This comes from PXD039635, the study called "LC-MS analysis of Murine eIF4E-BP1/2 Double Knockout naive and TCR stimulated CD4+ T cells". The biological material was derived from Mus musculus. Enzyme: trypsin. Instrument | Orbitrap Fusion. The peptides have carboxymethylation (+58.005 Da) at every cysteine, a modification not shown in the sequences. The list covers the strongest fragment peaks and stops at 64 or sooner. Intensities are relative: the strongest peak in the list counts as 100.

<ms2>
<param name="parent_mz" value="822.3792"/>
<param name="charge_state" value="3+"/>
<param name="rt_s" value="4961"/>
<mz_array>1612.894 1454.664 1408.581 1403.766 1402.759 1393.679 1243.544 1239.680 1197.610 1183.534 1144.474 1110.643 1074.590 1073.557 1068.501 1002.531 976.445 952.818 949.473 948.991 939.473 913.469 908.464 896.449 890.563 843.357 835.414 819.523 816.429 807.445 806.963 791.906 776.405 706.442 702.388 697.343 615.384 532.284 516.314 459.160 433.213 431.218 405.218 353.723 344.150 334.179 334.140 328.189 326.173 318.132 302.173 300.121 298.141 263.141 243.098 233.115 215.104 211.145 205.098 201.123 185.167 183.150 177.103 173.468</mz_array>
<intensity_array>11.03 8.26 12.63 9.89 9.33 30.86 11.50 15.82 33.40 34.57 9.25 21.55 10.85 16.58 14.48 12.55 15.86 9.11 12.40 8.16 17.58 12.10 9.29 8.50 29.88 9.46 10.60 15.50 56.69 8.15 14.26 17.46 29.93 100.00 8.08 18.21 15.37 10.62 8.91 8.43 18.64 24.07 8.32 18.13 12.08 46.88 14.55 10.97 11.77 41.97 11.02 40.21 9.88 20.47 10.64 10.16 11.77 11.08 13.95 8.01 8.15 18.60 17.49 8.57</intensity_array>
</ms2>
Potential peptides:
- GFEVVYM[+15.9949]TEPIDEYCVQQLK	secure
Molecular formula: C110H165N23O37S2; Calculated monoisotopic mass: 2464.1178 Da; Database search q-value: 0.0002; From protein: Heat shock protein HSP 90-beta (Hsp90ab1, P11499); Protein positions: 507-526; Species: Mus musculus; Precursor neutral mass: 2464.116 Da
Ion assignments: a2 177.103, b2 205.098, int. PID 326.173, int. EVV 328.189, b3 334.140, a4 405.218, b4 433.213, y4 516.314, b5 532.284, y5 615.384, y11++ 697.343, y6 776.405, y7 939.473, y8 1068.501, y9 1183.534, y11 1393.679